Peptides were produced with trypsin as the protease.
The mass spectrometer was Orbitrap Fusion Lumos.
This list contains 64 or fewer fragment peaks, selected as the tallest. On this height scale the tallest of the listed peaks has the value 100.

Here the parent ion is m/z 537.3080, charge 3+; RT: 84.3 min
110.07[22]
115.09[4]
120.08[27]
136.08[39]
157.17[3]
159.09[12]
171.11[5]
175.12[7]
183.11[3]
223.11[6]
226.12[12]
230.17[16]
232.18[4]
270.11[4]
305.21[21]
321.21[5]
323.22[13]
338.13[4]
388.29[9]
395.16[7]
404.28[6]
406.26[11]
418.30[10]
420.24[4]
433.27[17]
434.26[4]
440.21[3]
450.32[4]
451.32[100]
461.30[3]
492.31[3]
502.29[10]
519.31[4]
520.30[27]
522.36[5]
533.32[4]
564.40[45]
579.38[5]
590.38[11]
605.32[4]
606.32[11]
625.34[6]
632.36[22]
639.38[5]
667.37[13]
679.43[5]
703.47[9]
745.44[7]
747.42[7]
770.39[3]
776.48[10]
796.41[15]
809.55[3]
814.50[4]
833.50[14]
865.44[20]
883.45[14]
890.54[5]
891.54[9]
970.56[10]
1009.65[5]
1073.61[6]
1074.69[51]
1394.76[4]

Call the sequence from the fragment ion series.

The precursor appears at m/z 537.3080 with charge 3+; its neutral mass is 1608.902 Da.

The y series is read from the C-terminus and starts from water plus a proton (19.018):
y1 451.32: +432.30 = K(+304.21)
y2 564.40: +113.08 = L/I
y4 814.50: +250.10 = possibly S + Y (order not shown)
From the last y ion up to MH+: 795.41 = a gap, not read here

b series (read from the N-terminus; start 1.007, a proton):
b1 433.27: +432.26 = Q with the terminal +304.21
b2 520.30: +87.03 = S
b3 667.37: +147.07 = F
b4 796.41: +129.04 = E
b5 883.45: +87.04 = S
Gap from the last b ion to MH+ - H2O: 708.45 = a gap, not read here

From b 883.45, y 564.40 and the neutral mass: 163.07 = Y

Spectrum assigned to [+304.2071]-QSFESYLK[+304.2071] (calc. 1608.901 Da). The masses do not tell L from I, so that choice is not read from the ladders.

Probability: 99%
Peak assignments:
  120.08 immonium F
  136.08 immonium Y
  305.21 intact tag
  433.27 b1
  451.32 y1
  492.31 a2
  502.29 b2-H2O
  520.30 b2
  564.40 y2
  639.38 a3
  667.37 b3
  796.41 b4
  814.50 y4
  865.44 b5-H2O
  883.45 b5